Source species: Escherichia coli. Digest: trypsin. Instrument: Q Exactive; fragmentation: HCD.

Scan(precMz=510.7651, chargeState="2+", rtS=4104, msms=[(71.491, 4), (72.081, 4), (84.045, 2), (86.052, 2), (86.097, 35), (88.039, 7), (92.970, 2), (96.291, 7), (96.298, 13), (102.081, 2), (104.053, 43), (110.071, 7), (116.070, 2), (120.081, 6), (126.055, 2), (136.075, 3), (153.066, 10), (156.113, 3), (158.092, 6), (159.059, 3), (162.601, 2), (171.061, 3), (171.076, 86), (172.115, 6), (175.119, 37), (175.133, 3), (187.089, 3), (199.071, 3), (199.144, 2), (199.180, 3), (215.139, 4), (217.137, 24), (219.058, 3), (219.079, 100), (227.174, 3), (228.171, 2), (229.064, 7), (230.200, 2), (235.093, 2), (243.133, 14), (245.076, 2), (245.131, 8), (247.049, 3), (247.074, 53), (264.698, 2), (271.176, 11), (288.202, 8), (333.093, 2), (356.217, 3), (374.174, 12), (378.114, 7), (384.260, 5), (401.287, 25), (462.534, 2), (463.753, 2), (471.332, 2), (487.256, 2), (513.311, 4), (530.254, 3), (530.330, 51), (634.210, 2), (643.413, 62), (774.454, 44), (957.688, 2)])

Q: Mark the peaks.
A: 175.119: y1 +R, 288.202: y2 +L, 401.287: y3 +I, 530.330: y4 +E, 643.413: y5 +I, 774.454: y6 +M, 247.074: b2 +DM, 378.114: b3 +M, 158.092: y1-NH3, 271.176: y2-NH3, 384.260: y3-NH3, 229.064: b2-H2O, 88.039: a1, 219.079: a2, 199.180: internal-IL-CO, 215.139: internal-IE-CO, 217.137: internal-MI-CO, 227.174: internal-IL, 243.133: internal-IE, 245.131: internal-MI, 356.217: internal-IEI, 374.174: internal-MIE, 487.256: internal-MIEI, 84.045: imm(E-H2O), 86.097: imm(L/I), 104.053: imm(M)

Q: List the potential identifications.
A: DMMIEILR - 99%

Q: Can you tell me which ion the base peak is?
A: Ion a2 is the peak at m/z 219.079: the first 2 residues (DM), charge 1+, minus CO.